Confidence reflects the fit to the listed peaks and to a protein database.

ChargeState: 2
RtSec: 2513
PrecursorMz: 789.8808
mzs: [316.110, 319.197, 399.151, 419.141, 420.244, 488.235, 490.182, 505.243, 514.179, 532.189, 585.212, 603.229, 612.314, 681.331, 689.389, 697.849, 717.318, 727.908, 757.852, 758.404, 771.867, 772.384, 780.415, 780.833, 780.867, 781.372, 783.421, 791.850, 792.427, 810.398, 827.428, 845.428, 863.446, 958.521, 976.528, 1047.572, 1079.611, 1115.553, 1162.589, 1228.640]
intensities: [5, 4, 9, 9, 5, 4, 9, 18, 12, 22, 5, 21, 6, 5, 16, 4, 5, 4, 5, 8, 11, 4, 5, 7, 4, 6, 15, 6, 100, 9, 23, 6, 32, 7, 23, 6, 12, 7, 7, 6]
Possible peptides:
- (ac)-ADSTDALSSPTATATK	0.99
Modifications: acetylation on the N-terminus | Calculated mass: 1577.7421 Da | Share of listed intensity explained: 44% | Bond coverage: 8 of 15 | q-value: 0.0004 | Precursor neutral mass: 1577.747 Da | Residues whose order the peaks leave open: A1-S3, P10-A12, A14-K16
Identified fragments:
ion	m/z
y3	319.197
y4	420.244
y7	689.389
y9	863.446
y10	976.528
y11	1047.572
y12	1162.589
b3	316.110
b5	532.189
b6	603.229
y8-H2O	758.404
y9-H2O	845.428
y10-H2O	958.521
b4-H2O	399.151
b5-H2O	514.179
b6-H2O	585.212
precursor-H2O++	780.867
precursor-NH3++	781.372
internal-DSTD	419.141

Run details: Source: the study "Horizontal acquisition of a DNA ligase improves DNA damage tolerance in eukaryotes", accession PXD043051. Material from Adineta vaga was analysed. Conditions of this sample: material: whole animal soluble protein extract. Cleavage enzyme: trypsin. Instrument = timsTOF Pro.